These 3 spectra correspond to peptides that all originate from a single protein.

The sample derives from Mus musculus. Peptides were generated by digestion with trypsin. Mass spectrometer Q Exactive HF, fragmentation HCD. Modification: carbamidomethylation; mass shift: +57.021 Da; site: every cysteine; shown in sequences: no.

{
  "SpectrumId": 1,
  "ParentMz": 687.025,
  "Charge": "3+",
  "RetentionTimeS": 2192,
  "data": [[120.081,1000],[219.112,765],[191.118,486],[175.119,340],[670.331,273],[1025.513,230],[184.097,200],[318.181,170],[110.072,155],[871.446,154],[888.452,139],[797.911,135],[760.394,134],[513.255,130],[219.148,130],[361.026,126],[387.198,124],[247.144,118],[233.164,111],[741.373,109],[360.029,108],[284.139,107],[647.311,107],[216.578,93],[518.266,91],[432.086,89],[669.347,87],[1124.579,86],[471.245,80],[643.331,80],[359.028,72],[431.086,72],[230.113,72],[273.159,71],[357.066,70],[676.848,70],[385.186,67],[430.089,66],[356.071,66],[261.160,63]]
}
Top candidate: FAVFIEK[+100.0160]VHQLETQNR (very high)
Peak identities:
immonium H: 110.07
immonium F: 120.08
y1: 175.12
a2: 191.12
b2: 219.11
internal VF-CO: 219.15
internal TQ: 230.11
internal FI-CO: 233.16
internal VF: 247.14
internal FI: 261.16
b3: 318.18
internal IEK[+100.0160]: 471.25
y8²⁺: 513.26
y4: 518.27
y5: 647.31
y10²⁺: 676.85
y11²⁺: 741.37
y6: 760.39
y12²⁺: 797.91
y13²⁺: 871.45
y7: 888.45
y8: 1025.51
y9: 1124.58

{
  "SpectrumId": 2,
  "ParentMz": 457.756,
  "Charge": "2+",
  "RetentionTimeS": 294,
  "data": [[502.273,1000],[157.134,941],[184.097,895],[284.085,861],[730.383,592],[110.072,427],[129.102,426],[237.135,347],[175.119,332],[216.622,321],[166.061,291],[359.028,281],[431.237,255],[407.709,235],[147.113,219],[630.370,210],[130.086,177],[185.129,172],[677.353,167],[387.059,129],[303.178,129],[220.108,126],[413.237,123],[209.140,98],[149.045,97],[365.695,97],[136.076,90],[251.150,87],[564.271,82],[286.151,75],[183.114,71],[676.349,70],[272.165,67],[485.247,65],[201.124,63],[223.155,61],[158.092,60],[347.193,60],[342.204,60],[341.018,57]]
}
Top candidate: ALK[+100.0160]AQQR (very high)
Peak identities:
a2: 157.13
y1-NH3: 158.09
y1: 175.12
b2: 185.13
y2-NH3: 286.15
y2: 303.18
y5²⁺: 365.70
b3: 413.24
y3: 431.24
y4-NH3: 485.25
y4: 502.27
y5: 730.38

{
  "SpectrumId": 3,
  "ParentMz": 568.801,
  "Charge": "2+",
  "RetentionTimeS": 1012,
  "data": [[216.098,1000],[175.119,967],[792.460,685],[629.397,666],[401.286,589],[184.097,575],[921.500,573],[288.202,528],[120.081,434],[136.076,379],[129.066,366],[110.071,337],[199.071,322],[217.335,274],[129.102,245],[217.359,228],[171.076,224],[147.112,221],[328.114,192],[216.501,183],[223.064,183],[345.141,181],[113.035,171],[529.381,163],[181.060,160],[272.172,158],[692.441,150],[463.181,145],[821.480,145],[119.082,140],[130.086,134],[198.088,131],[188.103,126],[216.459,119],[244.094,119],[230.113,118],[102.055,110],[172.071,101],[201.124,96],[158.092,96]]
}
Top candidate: TNEYK[+100.0160]IIR (very high)
Peak identities:
immonium E: 102.06
immonium Y: 136.08
y1-NH3: 158.09
y1: 175.12
a2: 188.10
b2-H2O: 198.09
b2-NH3: 199.07
b2: 216.10
internal NE: 244.09
y2: 288.20
b3-NH3: 328.11
b3: 345.14
y3: 401.29
y4: 629.40
y5: 792.46
y6: 921.50

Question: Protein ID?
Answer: Alpha-internexin (Ina, P46660).

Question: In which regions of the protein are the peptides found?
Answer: TNEYKIIR (84-91), FAVFIEKVHQLETQNR (105-120), ALKAQQR (195-201).

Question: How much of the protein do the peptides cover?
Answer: That is 31 of 501 residues, so 6%.